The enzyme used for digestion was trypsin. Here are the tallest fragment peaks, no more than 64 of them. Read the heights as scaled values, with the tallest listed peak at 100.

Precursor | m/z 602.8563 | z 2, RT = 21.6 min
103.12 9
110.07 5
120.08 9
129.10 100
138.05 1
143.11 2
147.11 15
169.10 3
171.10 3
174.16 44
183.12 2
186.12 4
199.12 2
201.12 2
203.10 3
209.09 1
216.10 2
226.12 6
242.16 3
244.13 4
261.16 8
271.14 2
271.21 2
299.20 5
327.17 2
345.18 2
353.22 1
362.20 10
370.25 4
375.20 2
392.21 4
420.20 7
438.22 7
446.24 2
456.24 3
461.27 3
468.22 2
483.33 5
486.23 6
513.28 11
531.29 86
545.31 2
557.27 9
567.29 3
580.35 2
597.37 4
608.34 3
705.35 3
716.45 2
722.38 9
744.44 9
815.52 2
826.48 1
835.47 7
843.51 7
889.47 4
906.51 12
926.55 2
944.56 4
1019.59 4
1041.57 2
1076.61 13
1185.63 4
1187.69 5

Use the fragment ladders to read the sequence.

Charge 2+ and m/z 602.8563 put the neutral mass of the precursor at 1203.698 Da.

y ladder from the C-terminus, baseline water + proton = 19.018:
y1 147.11: +128.09 = K
y2 261.16: +114.05 = N
y3 362.20: +101.04 = T
y4 461.27: +99.07 = V
y5 608.34: +147.07 = F
y6 722.38: +114.04 = N
y7 835.47: +113.09 = L/I
y8 906.51: +71.04 = A
y9 1019.59: +113.08 = L/I
y10 1076.61: +57.02 = G
Final y -> MH+: 128.10 = K

We read the b series from the N-terminus, starting from a proton (1.007):
b2 186.12: +185.11 = perhaps G + K (order unknown)
b4 370.25: +184.13 = perhaps A + L/I (order unknown)
b5 483.33: +113.08 = L/I
b6 597.37: +114.04 = N
b7 744.44: +147.07 = F
b8 843.51: +99.07 = V
b9 944.56: +101.05 = T
End of the b ladder to MH+ - H2O: 242.13 = perhaps E + L/I, or K + N (order unknown)

We match the spectrum to KGIAINFVTNK, calculated mass 1203.698 Da. The masses do not tell L from I, so that choice is not read from the ladders.

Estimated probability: 0.99
Fragment assignments:
| m/z | ion |
|---|---|
| 120.08 | Imm-F |
| 129.10 | y1-H2O |
| 147.11 | y1 |
| 186.12 | b2 |
| 244.13 | y2-NH3 |
| 261.16 | y2 |
| 271.21 | a3 |
| 345.18 | y3-NH3 |
| 353.22 | b4-NH3 |
| 362.20 | y3 |
| 370.25 | b4 |
| 375.20 | internal-INF |
| 446.24 | internal-AINF |
| 461.27 | y4 |
| 483.33 | b5 |
| 580.35 | b6-NH3 |
| 597.37 | b6 |
| 608.34 | y5 |
| 705.35 | y6-NH3 |
| 716.45 | a7 |
| 722.38 | y6 |
| 744.44 | b7 |
| 815.52 | a8 |
| 826.48 | b8-NH3 |
| 835.47 | y7 |
| 843.51 | b8 |
| 889.47 | y8-NH3 |
| 906.51 | y8 |
| 926.55 | b9-H2O |
| 944.56 | b9 |
| 1019.59 | y9 |
| 1041.57 | b10-NH3 |
| 1076.61 | y10 |